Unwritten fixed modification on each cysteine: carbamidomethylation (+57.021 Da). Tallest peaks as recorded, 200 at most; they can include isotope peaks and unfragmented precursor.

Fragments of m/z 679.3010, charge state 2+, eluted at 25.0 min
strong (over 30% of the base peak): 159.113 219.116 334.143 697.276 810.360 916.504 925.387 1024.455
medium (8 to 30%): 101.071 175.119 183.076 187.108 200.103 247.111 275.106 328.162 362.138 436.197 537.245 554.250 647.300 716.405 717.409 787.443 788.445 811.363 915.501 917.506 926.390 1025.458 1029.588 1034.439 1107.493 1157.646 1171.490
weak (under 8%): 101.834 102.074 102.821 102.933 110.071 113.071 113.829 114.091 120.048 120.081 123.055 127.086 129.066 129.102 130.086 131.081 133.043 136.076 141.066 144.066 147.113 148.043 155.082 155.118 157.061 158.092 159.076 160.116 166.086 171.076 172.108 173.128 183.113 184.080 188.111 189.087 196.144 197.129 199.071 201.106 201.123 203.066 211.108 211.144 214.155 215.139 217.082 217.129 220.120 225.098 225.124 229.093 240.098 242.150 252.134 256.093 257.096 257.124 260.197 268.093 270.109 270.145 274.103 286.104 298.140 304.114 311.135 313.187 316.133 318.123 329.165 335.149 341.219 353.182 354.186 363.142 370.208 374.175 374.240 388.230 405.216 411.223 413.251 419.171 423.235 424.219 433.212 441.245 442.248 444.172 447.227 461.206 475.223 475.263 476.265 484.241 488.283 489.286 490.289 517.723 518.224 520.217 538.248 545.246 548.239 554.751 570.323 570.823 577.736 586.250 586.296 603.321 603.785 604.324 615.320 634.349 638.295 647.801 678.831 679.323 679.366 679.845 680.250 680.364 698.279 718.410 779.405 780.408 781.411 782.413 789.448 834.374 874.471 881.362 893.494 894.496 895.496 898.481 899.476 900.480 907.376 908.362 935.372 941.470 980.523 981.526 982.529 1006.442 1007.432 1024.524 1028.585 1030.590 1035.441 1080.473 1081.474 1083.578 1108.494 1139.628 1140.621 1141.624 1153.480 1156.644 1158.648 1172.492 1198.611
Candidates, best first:
1. SVM[Oxidation]VDLCTTCR (near certain, 99%)
Modified residues: oxidation on M3
Elemental formula: C52H92N16O20S3
Precursor mass error: +2.8 ppm
Matched intensity: 54%
Backbone bonds with an ion: 8 of 10
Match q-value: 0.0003
Protein: von Willebrand factor (Vwf, Q8CIZ8)
Species: Mus musculus
Residues the ladder does not order: S1-V2, T9-C10
Identified fragments: 133.043 C(cam) immonium, 158.092 y1-NH3, 159.113 a2, 160.116 a2 13C, 175.119 y1, 187.108 b2, 188.111 b2 13C, 219.116 internal VM[Oxidation]-CO, 220.120 internal VM[Oxidation]-CO 13C, 247.111 internal VM[Oxidation], 270.145 b3-CH4SO, 316.133 b3-H2O, 318.123 y2-NH3, 334.143 b3, 335.149 b3 13C, 362.138 internal M[Oxidation]VD, 363.142 internal M[Oxidation]VD 13C, 405.216 a4, 419.171 y3-NH3, 433.212 b4, 436.197 y3, 461.206 internal VM[Oxidation]VD, 475.223 internal M[Oxidation]VDL, 484.241 b5-CH4SO, 520.217 y4-NH3, 537.245 y4, 538.248 y4 13C, 548.239 b5, 554.250 y9-CH4SO++, 554.751 y9-CH4SO++ 13C, 577.736 y9-NH3++, 586.250 y9++, 647.300 precursor-CH4SO++, 647.801 precursor-CH4SO++ 13C, 697.276 y5, 698.279 y5 13C, 810.360 y6, 811.363 y6 13C, 907.376 y7-H2O, 908.362 y7-NH3, 925.387 y7, 926.390 y7 13C, 1006.442 y8-H2O, 1007.432 y8-NH3, 1024.455 y8, 1025.458 y8 13C, 1107.493 y9-CH4SO, 1108.494 y9-CH4SO 13C, 1153.480 y9-H2O, 1171.490 y9, 1172.492 y9 13C
Likely interfering peptide: AQQIQALQSNVR (2+, m/z 678.37): 200.103 b2, 328.162 b3, 388.230 y3, 441.245 b4, 475.263 y4, 603.321 y5, 716.405 y6, 787.443 y7, 915.501 y8, 1028.585 y9, 1156.644 y10

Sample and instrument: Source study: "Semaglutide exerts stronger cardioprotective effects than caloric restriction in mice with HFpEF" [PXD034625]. Organism: Mus musculus. The proteins were cleaved with trypsin. These are HCD spectra.